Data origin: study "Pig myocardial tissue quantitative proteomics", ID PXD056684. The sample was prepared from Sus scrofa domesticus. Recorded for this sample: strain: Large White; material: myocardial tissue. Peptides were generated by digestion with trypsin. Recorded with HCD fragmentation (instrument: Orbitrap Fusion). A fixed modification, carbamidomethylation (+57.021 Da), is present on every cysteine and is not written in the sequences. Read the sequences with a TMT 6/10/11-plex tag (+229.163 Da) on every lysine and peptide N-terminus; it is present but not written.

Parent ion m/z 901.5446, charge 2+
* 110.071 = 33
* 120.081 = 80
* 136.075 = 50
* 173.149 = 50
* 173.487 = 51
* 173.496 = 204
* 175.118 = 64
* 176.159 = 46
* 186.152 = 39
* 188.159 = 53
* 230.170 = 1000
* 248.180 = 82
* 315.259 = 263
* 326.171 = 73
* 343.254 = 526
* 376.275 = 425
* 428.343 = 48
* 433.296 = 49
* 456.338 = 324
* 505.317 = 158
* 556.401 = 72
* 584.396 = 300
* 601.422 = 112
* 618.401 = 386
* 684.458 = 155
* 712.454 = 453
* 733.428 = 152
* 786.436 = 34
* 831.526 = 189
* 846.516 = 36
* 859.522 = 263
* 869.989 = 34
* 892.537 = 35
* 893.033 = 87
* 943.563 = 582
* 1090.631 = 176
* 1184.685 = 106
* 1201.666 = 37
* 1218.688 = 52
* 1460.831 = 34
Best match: LLQQFPLDLEK - 0.99
Chemical formula: C79[13C]8H142N16[15N]2O22
Theoretical neutral mass: 1801.0755 Da
Intensity explained: 86%
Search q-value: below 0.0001
Precursor neutral mass: 1801.075 Da
Order not shown by the fragments: none
Annotated peaks: 230.17: tag ion, 943.56: y6, 343.25: b1, 712.45: b4, 376.28: y1, 618.40: y3, 456.34: b2, 584.40: b3, 315.26: a1, 859.52: b5, 831.53: a5, 1090.63: y7, 505.32: y2, 684.46: a4, 733.43: y4, 1184.69: b8, 893.03: precursor-NH3++, 120.08: immonium F, 326.17: internal PLD, 556.40: a3, 1218.69: y8, 428.34: a2, 1201.67: y8-NH3, 846.52: y5, 892.54: precursor-H2O++